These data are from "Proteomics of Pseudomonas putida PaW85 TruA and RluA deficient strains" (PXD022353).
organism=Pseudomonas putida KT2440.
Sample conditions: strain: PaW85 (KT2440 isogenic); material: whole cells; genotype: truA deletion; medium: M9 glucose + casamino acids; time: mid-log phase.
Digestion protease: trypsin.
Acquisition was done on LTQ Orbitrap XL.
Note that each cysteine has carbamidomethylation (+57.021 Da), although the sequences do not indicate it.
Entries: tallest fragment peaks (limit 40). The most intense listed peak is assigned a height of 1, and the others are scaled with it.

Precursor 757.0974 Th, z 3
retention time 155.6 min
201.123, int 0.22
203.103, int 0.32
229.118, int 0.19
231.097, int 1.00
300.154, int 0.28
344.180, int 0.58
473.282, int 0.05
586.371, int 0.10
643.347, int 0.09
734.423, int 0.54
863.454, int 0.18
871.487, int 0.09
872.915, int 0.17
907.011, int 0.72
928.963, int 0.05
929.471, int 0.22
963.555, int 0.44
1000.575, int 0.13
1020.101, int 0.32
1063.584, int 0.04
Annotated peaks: 231.097 [b2] | 907.011 [y16++] | 344.180 [b3] | 963.555 [y17++] | 1020.101 [y18++] | 203.103 [a2] | 1000.575 [y9] | 586.371 [y5] | 871.487 [y15++] | 473.282 [y4]
Top candidate: TELIAENEKLKTEALLLQGR
ID confidence: 0.90
Other candidates: none close
Elemental formula: C99H173N27O33
Precursor mass error: +0.6 ppm
Share of listed intensity explained: 65%
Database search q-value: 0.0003
Protein match: Cell shape-determining protein MreC (mreC, Q88PB6)
Protein's organism: Pseudomonas putida